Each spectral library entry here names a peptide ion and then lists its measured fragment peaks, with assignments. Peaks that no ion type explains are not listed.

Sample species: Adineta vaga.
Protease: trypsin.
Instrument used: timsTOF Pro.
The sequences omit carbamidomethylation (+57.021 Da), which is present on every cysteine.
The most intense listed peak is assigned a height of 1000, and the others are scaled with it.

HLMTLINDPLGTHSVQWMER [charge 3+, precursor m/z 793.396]
251.151, 16 b2
364.180, 11 b3-H2O
536.756, 12 y8 2+
596.322, 13 b5
709.411, 20 b6
749.337, 15 y5
935.444, 19 y7
938.476, 50 b8
1072.495, 11 y8
1440.708, 149 y12
1443.722, 12 b13
1530.772, 14 b14
1782.860, 30 y15
1895.944, 22 y16
1996.998, 38 y17
2110.026, 15 y18-H2O
2128.032, 126 y18
2241.116, 43 y19
2378.177, 1000 precursor
P(correct): 0.99